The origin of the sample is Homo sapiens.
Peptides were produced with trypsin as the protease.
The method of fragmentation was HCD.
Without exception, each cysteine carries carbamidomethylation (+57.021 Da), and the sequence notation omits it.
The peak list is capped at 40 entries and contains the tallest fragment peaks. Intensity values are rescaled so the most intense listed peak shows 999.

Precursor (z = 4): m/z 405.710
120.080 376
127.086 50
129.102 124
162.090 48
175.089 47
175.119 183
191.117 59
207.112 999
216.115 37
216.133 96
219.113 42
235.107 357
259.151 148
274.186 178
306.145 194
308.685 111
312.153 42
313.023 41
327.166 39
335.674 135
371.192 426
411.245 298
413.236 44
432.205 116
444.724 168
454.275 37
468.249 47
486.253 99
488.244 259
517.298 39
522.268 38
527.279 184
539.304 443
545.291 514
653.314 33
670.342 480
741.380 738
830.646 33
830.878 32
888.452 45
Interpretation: SKESLVSFAMQHVR at M+1, probability 90%
Modifications: none
Elemental formula: C70H115N21O21S
Monoisotopic mass: 1617.8297 Da
Backbone bonds with an ion: 11 of 13
Protein match: DnaJ homolog subfamily C member 10 (DNAJC10, Q8IXB1)
Protein positions: 221-234
Species: Homo sapiens
Neutral mass: 1618.811 Da (M+1 peak)
Ions assigned:
ion	m/z
Imm-F	120.080
y1+	175.119
int FA-CO	191.117
int SF-CO	207.112
b2+	216.133
int FA	219.113
int SF	235.107
y2+	274.186
int SFA	306.145
b3-H2O+	327.166
y5++	335.674
y6++	371.192
y3+	411.245
b4+	432.205
y7++	444.724
y8++	488.244
a5+	517.298
b5-H2O+	527.279
y4+	539.304
b5+	545.291
y5-NH3+	653.314
y5+	670.342
y6+	741.380
y7+	888.452